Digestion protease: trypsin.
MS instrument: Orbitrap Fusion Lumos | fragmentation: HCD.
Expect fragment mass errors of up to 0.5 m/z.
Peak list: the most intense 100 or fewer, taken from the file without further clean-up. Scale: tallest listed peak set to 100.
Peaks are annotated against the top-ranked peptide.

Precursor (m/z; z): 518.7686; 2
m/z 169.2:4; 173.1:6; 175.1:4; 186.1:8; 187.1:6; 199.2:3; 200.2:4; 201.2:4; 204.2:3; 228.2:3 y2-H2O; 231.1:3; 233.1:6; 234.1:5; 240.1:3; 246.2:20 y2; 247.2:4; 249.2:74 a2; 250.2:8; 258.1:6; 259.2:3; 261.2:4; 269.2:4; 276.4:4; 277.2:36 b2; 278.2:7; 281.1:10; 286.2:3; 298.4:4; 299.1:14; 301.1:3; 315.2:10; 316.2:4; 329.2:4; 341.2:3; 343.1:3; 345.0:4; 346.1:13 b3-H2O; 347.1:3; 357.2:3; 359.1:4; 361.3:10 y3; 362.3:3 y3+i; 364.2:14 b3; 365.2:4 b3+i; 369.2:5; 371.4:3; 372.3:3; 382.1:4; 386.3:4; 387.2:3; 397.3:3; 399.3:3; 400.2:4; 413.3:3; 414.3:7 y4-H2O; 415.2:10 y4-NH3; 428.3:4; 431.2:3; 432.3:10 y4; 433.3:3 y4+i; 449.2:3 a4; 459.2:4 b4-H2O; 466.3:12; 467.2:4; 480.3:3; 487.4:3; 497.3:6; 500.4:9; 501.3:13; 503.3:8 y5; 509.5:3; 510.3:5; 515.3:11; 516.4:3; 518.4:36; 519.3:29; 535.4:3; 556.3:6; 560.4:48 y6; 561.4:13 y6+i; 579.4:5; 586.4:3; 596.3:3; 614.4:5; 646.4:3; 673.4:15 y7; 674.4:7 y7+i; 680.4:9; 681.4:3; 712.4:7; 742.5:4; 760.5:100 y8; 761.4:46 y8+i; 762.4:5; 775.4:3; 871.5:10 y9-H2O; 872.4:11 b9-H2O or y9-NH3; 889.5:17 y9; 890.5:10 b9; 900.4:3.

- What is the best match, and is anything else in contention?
    FESLGAADVK (0.99)

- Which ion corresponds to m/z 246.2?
  It is y2 at m/z 246.2: the last 2 residues (VK), charge 1+.

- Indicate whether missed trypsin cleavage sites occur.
  No missed cleavages.

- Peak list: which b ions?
  b2, b3 and b9.